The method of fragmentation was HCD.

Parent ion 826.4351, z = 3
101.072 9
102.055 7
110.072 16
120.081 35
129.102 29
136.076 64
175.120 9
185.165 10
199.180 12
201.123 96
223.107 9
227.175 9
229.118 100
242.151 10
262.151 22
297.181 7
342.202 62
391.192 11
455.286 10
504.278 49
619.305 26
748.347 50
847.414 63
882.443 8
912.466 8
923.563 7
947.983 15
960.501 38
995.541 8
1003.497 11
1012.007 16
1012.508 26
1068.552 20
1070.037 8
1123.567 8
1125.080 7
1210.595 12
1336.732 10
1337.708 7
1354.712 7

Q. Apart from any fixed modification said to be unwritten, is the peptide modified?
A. No reportable modification.

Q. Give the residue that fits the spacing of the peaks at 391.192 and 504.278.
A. Gap of 113.086 observed, consistent with residue mass 113.084 for leucine or isoleucine (L/I).

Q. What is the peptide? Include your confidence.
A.
- DLLLQALRESQSYLVEDLERS: high

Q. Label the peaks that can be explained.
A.
mz,ion
101.072,immonium Q
102.055,immonium E
136.076,immonium Y
199.180,LL-28 internal
201.123,a2
227.175,LL internal
229.118,b2
242.151,LQ internal
262.151,y2
342.202,b3
391.192,y3
455.286,b4
504.278,y4
619.305,y5
748.347,y6
847.414,y7
912.466,y15^2
923.563,b8
947.983,y16^2
960.501,y8
1003.497,y17-17^2
1012.007,y17^2
1012.508,y17^2 isotope
1068.552,y18^2
1123.567,y9
1210.595,y10
1336.732,b12-18
1337.708,b12-17